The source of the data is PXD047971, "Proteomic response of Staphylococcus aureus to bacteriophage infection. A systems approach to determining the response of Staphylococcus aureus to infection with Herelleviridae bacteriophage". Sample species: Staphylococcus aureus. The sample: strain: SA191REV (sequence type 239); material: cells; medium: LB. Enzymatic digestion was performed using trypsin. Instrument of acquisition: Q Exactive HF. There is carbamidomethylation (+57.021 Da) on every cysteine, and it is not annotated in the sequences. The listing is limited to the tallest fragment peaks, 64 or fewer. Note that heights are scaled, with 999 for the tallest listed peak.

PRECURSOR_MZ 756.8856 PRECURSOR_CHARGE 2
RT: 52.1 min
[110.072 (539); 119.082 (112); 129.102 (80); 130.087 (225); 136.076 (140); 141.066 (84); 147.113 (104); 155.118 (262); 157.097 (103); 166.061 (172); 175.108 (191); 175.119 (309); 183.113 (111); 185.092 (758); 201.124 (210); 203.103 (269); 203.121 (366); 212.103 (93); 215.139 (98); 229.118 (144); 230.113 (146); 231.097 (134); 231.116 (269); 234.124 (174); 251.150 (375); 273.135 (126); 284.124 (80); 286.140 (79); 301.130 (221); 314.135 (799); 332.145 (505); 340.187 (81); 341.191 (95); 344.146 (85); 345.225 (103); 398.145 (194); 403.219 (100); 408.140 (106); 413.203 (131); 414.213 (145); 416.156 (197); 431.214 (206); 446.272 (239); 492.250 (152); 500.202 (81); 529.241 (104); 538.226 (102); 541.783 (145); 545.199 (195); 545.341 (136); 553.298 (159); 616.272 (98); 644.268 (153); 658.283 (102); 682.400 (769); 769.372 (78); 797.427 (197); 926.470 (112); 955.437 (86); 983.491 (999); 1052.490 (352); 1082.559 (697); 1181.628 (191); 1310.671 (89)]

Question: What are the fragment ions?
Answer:
110.072 → Imm-H
129.102 → internal-VG-CO
157.097 → internal-VG
175.108 → a2
175.119 → y1
183.113 → internal-VT-H2O
185.092 → b2-H2O
201.124 → internal-VT
203.103 → b2
229.118 → internal-EV
231.097 → internal-TE
286.140 → internal-VGE
314.135 → b3-H2O
332.145 → b3
345.225 → y3
403.219 → a4
413.203 → b4-H2O
431.214 → b4
446.272 → y4
492.250 → y9^2
541.783 → y10^2
545.341 → y5
682.400 → y6
797.427 → y7
926.470 → y8
983.491 → y9
1082.559 → y10
1181.628 → y11
1310.671 → y12

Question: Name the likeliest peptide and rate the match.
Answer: {"TTEVVGEDHVTGIR": "99%"}